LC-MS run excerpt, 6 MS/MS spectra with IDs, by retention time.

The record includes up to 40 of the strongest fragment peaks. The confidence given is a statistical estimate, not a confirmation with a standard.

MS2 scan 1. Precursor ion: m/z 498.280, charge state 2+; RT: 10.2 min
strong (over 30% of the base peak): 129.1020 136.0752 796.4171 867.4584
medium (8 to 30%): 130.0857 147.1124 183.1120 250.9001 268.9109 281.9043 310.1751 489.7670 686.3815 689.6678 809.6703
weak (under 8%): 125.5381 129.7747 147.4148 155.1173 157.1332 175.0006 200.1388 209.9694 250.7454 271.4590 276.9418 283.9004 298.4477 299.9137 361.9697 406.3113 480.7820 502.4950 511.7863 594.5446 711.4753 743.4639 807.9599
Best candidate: KASLTNAYK
Reliability: 99%
Explained intensity: 64%
Order not shown by the fragments: S3-A7
Identified fragments:
- y1-H2O+, 129.1020
- y1-NH3+, 130.0857
- immonium Y, 136.0752
- y1+, 147.1124
- b2-NH3+, 183.1120
- b2+, 200.1388
- y2+, 310.1751
- p-NH3++, 489.7670
- b7+, 686.3815
- y7+, 796.4171
- y8+, 867.4584

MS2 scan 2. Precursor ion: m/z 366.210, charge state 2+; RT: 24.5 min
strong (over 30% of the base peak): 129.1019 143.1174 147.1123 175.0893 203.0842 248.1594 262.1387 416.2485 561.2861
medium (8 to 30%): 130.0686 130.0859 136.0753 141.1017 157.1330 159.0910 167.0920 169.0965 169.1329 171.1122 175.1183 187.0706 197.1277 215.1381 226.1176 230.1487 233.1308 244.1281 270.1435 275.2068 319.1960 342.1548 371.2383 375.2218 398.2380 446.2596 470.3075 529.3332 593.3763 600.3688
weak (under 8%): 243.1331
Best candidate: MAIPATK
Reliability: 99%
Explained intensity: 47%
Order not shown by the fragments: none
Identified fragments:
- y1-H2O+, 129.1019
- y1-NH3+, 130.0859
- y1+, 147.1123
- a2+, 175.0893
- b2+, 203.0842
- y2-H2O+, 230.1487
- y2+, 248.1594
- internal PAT, 270.1435
- y3+, 319.1960
- y4-H2O+, 398.2380
- y4+, 416.2485
- y5+, 529.3332
- y6+, 600.3688

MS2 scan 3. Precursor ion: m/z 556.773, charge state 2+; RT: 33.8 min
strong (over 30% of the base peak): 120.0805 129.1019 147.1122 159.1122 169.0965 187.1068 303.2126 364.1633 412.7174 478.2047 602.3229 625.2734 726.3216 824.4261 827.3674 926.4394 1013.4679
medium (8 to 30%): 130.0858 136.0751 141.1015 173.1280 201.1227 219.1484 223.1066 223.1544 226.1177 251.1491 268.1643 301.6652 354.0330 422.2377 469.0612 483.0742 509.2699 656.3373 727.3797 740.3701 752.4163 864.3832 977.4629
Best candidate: VSVTTFNC(cam)GK
Reliability: 99%
Explained intensity: 57%
Order not shown by the fragments: C8-G9
Identified fragments:
- immonium F, 120.0805
- y1-H2O+, 129.1019
- y1-NH3+, 130.0858
- y1+, 147.1122
- a2+, 159.1122
- b2-H2O+, 169.0965
- internal VT-CO, 173.1280
- b2+, 187.1068
- internal VT, 201.1227
- b3-H2O+, 268.1643
- y3+, 364.1633
- y4+, 478.2047
- y5+, 625.2734
- y6+, 726.3216
- y7+, 827.3674
- y8+, 926.4394
- y9+, 1013.4679

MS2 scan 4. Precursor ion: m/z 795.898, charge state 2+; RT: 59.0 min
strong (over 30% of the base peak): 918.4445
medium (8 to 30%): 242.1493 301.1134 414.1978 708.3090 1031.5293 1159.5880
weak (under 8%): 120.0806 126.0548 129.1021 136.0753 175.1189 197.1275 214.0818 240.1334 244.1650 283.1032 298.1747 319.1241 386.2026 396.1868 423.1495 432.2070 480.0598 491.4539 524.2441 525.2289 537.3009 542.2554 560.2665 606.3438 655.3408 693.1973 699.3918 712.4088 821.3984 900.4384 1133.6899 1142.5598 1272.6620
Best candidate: SSGSIQLPLSNNMSR
Reliability: 99%
Explained intensity: 82%
Order not shown by the fragments: S1-S4, S10-S14
Identified fragments:
- y1+, 175.1189
- b3-H2O+, 214.0818
- internal IQ, 242.1493
- internal PLS, 298.1747
- b4-H2O+, 301.1134
- b4+, 319.1241
- internal GSIQ, 386.2026
- b5-H2O+, 414.1978
- b5+, 432.2070
- b6-H2O+, 542.2554
- b6+, 560.2665
- b7-H2O+, 655.3408
- y6+, 708.3090
- y7+, 821.3984
- y8-H2O+, 900.4384
- y8+, 918.4445
- y9+, 1031.5293
- y10-NH3+, 1142.5598
- y10+, 1159.5880
- y11+, 1272.6620

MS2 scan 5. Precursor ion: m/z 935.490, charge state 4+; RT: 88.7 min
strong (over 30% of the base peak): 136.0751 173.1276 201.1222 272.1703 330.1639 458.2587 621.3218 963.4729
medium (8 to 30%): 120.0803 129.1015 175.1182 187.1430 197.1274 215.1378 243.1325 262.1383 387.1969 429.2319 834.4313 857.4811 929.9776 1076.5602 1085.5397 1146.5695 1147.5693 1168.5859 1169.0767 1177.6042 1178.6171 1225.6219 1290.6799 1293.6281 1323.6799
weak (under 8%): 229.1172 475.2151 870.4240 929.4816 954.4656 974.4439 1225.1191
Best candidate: TVEVYPDEATKPM(ox)IGHGLNVPAIITLENVYPVDK
Reliability: 90%
Explained intensity: 75%
Order not shown by the fragments: T1-V2, Y5-A22, N28-V29, P31-V32, D33-K34
Identified fragments:
- y1-H2O+, 129.1015
- immonium Y, 136.0751
- a2+, 173.1276
- internal IT-CO, 187.1430
- internal VP, 197.1274
- b2+, 201.1222
- internal IT, 215.1378
- internal VE, 229.1172
- internal LE, 243.1325
- y2+, 262.1383
- b3+, 330.1639
- b4+, 429.2319
- y4+, 458.2587
- internal VYPD, 475.2151
- y5+, 621.3218
- y7+, 834.4313
- y8+, 963.4729
- y9+, 1076.5602
- b22++, 1168.5859
- y10+, 1177.6042
- y10+ iso1, 1178.6171
- b23++, 1225.1191
- b23++ iso1, 1225.6219
- y11+, 1290.6799
- b25-NH3++, 1323.6799

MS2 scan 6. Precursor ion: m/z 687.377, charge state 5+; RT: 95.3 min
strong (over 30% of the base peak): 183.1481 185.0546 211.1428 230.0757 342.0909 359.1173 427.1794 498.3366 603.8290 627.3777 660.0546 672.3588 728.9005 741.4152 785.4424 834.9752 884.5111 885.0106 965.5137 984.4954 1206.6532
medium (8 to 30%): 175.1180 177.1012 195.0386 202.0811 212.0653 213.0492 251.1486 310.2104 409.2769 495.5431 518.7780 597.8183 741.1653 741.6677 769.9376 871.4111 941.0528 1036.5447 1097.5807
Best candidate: DNELEELREVDLPLVVILHGLAGGSHEPIIR
Reliability: 99%
Explained intensity: 75%
Order not shown by the fragments: D1-N2, L4-L12, G20-L21, G23-H26, P28-I30
Identified fragments:
- y1+, 175.1180
- internal LP-CO, 183.1481
- a2+, 202.0811
- internal LP, 211.1428
- b2-H2O+, 212.0653
- b2-NH3+, 213.0492
- b2+, 230.0757
- internal LH, 251.1486
- internal PLV, 310.2104
- b3-NH3+, 342.0909
- b3+, 359.1173
- internal PLVV, 409.2769
- y4+, 498.3366
- y10++, 518.7780
- y12++, 603.8290
- y5+, 627.3777
- y19+++, 660.0546
- y13++, 672.3588
- y14++, 728.9005
- y15++, 785.4424
- y16++, 834.9752
- y17++, 884.5111
- y17++ iso1, 885.0106
- y18++, 941.0528
- y9+, 965.5137
- y10+, 1036.5447
- y12+, 1206.6532

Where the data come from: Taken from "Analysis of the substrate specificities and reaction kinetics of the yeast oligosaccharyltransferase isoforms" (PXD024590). Species: Saccharomyces cerevisiae. The sample: strain: BY4742 derivative; material: purified oligosaccharyltransferase complex; genotype: OST3 complex only (ost6 deletion, OST3 overexpression, OST4-1D4 tag); extract: tryptic peptides, EndoH deglycosylated. Protease for the digest: trypsin. Fragmentation was carried out by HCD, with Q Exactive as the instrument.